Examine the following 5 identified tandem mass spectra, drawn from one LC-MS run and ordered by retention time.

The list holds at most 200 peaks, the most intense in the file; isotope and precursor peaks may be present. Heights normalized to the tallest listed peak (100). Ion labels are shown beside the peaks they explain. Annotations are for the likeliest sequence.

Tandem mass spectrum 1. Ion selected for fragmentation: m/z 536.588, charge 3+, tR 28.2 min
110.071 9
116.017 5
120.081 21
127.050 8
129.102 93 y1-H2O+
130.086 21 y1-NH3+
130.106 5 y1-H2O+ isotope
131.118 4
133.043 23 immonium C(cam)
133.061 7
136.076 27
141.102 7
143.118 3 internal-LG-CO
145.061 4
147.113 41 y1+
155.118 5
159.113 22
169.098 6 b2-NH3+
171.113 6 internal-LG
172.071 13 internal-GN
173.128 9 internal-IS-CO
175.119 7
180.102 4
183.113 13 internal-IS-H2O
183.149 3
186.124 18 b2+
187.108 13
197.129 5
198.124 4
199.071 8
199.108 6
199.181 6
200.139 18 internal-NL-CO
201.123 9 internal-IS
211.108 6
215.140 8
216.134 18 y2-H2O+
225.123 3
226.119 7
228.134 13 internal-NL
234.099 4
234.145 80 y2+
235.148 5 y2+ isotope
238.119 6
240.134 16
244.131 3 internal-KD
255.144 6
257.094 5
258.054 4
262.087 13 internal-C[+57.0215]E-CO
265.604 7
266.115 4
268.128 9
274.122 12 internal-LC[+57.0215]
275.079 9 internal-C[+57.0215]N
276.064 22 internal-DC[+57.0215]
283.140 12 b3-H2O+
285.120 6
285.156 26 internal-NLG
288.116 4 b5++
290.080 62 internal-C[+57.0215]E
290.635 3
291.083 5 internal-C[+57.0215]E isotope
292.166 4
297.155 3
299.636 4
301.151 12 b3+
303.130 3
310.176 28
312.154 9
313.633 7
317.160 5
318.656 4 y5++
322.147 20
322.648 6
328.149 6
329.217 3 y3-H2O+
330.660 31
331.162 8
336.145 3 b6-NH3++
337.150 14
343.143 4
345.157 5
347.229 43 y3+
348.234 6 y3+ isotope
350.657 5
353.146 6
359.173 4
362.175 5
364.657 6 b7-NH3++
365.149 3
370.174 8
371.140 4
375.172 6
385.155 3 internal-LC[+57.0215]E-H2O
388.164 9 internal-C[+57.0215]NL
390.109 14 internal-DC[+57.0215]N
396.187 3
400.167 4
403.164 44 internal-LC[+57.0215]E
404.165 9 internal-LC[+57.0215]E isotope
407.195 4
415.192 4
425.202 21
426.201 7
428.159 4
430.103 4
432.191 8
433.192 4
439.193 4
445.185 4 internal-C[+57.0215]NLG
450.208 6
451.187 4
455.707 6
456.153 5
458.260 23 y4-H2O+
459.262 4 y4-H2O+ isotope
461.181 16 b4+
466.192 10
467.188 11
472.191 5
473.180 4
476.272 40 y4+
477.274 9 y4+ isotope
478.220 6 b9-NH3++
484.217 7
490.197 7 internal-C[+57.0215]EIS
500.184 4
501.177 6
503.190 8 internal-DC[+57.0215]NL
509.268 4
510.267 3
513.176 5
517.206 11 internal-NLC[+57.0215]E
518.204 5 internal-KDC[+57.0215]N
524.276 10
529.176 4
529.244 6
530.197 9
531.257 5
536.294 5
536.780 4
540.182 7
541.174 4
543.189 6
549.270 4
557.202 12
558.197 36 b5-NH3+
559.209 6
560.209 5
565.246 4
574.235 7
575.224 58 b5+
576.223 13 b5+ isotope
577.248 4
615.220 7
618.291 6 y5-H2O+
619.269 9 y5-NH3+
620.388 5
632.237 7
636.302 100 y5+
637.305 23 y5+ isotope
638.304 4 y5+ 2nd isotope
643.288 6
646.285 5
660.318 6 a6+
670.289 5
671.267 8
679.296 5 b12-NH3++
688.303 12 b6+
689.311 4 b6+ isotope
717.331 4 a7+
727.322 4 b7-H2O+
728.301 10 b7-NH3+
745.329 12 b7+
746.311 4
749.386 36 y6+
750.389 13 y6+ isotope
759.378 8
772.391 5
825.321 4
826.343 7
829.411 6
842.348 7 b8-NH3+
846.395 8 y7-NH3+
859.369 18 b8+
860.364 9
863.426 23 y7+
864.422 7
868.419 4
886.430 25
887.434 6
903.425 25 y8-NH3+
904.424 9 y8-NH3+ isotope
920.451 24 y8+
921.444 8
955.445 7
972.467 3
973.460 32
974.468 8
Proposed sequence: GKDC[+57.0215]NLGNLC[+57.0215]EISK
Match probability: 99%

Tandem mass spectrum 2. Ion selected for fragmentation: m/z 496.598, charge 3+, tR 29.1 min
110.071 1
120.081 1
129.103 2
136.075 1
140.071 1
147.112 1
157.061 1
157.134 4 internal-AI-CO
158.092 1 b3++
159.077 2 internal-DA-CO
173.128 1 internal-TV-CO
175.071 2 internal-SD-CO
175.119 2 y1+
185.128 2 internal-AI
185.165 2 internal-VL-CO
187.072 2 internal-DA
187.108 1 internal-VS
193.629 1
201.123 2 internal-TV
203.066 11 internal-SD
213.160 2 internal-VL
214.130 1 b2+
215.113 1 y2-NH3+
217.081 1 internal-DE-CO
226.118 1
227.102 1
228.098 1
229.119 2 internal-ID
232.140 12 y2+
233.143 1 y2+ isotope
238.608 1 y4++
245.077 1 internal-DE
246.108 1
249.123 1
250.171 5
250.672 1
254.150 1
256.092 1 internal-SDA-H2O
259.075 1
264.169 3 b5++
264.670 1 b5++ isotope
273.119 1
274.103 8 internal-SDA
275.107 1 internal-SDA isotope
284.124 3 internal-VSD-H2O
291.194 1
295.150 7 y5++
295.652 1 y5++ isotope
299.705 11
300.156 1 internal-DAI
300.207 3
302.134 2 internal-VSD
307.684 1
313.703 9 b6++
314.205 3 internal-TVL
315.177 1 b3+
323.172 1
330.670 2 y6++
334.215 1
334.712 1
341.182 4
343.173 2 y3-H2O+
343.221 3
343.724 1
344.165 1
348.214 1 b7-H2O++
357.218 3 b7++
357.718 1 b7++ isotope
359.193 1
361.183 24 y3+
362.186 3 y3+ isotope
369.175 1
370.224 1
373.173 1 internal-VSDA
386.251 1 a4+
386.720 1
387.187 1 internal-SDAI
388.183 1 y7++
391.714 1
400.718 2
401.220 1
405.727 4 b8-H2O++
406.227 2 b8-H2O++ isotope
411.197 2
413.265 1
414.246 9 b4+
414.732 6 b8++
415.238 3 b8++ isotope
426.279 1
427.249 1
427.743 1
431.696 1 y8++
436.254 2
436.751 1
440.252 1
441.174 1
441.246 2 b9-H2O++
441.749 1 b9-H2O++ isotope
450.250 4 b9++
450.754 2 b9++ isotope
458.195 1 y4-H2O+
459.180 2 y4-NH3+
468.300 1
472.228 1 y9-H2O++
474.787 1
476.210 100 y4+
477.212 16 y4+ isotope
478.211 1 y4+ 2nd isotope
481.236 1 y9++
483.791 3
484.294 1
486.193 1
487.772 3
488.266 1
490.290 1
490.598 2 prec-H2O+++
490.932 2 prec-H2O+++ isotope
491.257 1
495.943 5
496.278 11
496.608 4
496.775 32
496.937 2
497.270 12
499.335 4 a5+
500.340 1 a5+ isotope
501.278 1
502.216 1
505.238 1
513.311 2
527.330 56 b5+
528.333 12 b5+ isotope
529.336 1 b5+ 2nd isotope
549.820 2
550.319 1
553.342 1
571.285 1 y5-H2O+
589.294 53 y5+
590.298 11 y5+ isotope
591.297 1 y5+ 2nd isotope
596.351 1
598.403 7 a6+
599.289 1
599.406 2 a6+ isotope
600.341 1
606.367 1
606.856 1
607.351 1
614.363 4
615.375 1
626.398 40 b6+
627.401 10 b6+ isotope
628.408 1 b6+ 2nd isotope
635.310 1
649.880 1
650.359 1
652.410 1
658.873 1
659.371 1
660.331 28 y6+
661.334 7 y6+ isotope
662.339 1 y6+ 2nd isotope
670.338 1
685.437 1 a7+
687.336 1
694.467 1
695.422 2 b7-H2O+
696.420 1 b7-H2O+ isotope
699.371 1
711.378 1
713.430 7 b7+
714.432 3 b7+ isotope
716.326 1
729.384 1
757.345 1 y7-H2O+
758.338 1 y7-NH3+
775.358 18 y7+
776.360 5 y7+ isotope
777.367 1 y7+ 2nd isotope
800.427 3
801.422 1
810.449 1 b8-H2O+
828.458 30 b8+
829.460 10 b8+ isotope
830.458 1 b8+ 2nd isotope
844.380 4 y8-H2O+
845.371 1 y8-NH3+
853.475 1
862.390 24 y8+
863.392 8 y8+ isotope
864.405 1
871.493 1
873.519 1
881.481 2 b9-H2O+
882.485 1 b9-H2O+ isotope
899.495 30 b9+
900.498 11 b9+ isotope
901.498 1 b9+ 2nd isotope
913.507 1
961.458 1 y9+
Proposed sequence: GRTVLVSDAIDEGR
Match probability: 99%

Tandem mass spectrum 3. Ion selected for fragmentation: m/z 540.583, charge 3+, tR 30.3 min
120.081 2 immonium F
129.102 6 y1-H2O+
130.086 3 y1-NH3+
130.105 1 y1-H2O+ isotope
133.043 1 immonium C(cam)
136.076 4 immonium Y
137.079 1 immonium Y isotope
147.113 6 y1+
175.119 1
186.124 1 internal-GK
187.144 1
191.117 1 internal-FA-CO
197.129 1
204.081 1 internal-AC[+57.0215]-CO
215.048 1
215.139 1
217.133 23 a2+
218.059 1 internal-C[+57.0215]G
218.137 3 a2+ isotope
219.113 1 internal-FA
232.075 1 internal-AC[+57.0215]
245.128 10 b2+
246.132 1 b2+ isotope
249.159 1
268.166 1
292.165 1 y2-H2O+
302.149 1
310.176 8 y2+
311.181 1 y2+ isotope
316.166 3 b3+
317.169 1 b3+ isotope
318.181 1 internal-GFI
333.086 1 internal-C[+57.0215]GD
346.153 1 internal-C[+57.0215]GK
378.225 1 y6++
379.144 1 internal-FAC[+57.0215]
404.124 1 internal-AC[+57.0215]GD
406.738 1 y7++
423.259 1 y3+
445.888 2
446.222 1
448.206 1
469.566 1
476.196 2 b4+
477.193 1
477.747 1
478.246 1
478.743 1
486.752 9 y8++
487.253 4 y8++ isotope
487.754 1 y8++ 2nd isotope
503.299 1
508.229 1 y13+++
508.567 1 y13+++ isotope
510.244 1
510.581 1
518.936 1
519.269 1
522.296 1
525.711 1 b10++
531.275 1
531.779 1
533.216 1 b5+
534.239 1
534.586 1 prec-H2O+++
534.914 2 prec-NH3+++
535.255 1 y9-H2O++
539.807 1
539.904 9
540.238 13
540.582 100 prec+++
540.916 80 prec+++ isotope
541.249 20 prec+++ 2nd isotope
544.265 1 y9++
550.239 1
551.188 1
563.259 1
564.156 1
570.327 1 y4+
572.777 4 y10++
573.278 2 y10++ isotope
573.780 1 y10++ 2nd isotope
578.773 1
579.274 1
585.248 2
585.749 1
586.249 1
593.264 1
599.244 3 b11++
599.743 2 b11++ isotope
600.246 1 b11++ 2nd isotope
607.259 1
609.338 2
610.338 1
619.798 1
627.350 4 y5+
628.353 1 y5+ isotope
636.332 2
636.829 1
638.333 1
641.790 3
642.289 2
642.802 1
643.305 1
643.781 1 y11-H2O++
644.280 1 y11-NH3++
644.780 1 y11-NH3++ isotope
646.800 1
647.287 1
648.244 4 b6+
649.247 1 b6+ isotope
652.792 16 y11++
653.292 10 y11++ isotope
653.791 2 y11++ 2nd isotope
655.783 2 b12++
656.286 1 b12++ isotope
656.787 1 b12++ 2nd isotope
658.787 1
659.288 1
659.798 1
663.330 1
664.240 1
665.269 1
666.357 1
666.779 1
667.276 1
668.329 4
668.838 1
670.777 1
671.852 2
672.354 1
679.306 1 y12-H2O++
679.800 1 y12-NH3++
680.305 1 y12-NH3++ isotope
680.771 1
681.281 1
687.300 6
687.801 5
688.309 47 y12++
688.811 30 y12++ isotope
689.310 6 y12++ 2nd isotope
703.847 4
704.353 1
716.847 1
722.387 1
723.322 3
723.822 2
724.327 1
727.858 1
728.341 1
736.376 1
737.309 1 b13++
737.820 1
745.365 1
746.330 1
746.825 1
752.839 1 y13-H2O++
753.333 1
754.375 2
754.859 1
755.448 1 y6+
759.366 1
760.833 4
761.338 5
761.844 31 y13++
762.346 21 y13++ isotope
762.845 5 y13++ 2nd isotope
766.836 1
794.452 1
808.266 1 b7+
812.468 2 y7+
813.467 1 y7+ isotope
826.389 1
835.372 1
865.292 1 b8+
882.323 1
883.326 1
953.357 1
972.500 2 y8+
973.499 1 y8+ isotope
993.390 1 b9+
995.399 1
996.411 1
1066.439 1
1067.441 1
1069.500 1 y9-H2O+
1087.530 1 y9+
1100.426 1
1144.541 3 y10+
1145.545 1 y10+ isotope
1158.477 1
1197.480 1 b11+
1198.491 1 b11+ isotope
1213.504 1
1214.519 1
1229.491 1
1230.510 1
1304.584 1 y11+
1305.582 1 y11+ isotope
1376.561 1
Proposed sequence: PFAC[+57.0215]GDC[+57.0215]GKGFIYK
Match probability: 99%

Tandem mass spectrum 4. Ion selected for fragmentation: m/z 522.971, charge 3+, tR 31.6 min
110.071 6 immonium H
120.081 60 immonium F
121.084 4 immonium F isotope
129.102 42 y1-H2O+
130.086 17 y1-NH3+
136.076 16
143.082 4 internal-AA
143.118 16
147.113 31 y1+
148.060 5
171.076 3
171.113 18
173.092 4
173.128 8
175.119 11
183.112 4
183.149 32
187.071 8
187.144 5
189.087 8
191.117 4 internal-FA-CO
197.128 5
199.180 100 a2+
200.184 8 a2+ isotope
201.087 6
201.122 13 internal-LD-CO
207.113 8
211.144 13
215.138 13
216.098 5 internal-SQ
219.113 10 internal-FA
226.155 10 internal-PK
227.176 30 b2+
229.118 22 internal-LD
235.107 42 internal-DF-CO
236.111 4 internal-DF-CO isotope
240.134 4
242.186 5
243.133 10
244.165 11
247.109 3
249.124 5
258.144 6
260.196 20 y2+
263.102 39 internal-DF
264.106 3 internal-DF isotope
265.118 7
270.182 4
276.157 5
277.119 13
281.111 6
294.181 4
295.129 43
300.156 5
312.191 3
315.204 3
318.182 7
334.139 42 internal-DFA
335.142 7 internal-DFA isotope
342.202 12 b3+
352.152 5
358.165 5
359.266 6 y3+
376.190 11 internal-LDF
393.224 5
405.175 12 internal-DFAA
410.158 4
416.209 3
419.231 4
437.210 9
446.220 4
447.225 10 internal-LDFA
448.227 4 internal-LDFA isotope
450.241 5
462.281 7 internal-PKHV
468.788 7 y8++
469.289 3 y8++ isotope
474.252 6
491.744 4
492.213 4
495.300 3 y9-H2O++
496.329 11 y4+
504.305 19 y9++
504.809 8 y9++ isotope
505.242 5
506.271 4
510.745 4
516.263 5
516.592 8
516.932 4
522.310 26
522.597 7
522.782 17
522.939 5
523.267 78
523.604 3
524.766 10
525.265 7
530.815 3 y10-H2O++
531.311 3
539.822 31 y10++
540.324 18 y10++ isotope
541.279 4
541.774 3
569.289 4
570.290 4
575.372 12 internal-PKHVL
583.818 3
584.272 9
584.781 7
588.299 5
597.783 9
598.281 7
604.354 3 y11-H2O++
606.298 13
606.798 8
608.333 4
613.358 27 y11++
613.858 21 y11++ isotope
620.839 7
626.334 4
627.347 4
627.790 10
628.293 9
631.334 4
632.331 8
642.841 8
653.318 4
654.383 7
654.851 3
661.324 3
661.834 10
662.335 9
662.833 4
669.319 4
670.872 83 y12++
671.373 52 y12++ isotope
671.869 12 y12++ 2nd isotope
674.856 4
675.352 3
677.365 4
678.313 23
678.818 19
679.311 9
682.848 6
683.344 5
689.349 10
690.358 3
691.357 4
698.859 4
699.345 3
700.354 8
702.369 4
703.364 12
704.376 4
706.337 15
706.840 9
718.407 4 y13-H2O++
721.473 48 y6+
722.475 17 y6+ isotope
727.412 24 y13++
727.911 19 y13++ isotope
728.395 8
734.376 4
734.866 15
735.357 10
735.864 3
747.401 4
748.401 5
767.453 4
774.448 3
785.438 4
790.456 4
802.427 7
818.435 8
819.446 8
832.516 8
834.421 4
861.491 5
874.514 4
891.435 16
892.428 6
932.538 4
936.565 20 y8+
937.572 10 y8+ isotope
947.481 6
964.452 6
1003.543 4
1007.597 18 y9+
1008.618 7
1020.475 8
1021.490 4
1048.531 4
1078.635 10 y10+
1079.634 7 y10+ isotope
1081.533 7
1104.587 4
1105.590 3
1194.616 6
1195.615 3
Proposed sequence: LLDFAASQPKHVLK
Match probability: 99%
Probable co-eluting peptide: IKSPEVLITNETPK [z=3] - 242.186 = b2+ | 244.165 = y2+ | 588.299 = y5+ | 654.383 = b6+ | 689.349 = y6+ | 802.427 = y7+

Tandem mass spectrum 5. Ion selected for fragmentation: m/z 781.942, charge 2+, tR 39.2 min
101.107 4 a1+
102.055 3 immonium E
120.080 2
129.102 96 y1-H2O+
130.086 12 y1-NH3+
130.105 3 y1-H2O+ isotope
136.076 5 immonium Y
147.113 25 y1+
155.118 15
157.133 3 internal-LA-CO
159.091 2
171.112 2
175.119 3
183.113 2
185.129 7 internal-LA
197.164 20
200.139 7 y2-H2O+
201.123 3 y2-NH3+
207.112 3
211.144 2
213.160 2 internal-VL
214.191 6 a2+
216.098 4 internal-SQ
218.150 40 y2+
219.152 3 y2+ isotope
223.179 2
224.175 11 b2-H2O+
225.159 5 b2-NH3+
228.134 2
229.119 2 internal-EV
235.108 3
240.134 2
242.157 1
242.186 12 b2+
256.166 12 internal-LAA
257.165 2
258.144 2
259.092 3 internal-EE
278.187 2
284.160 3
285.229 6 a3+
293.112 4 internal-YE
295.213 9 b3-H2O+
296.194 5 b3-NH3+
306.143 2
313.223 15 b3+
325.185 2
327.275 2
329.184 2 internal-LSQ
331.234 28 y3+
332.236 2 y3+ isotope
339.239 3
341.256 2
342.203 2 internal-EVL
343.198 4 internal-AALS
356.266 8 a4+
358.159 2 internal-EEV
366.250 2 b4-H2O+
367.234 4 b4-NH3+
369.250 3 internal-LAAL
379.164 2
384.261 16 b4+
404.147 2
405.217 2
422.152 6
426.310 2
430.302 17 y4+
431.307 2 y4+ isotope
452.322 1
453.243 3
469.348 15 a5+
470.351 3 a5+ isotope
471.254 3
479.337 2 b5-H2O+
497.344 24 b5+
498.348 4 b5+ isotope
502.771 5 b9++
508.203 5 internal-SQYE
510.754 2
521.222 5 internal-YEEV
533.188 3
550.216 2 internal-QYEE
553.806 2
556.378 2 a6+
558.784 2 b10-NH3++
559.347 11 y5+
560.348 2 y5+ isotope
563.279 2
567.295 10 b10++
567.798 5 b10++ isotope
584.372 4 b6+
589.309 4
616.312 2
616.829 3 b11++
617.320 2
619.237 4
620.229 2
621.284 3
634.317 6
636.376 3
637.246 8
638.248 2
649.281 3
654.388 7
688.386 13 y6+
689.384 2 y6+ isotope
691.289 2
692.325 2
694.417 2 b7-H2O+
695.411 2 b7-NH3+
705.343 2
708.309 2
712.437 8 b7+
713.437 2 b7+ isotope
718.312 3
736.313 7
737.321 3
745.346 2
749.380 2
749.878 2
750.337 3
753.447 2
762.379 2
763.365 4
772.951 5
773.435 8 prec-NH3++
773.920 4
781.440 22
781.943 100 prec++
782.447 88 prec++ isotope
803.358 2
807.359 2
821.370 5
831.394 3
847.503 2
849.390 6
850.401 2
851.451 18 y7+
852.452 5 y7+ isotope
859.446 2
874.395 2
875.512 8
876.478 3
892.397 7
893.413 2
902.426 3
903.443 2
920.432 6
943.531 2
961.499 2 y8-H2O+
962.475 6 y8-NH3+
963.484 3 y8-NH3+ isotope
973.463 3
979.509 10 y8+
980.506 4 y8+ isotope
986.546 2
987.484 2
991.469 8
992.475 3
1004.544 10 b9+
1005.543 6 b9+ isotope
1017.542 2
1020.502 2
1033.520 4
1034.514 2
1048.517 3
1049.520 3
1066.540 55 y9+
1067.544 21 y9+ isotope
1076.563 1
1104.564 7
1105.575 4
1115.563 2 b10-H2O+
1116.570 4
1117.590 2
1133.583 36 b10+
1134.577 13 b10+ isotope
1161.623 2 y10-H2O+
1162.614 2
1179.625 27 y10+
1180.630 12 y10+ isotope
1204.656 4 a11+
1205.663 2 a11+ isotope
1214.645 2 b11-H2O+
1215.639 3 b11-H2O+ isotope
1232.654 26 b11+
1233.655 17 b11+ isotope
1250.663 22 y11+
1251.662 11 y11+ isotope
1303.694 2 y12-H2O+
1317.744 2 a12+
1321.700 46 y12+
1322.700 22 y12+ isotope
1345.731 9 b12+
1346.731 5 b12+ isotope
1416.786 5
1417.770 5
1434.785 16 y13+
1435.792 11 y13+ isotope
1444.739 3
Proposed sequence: KLAALSQYEEVLAK
Match probability: 99%

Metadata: Sample conditions: run type: standard. Fragmentation: HCD. These are synthetic peptides, not a digest.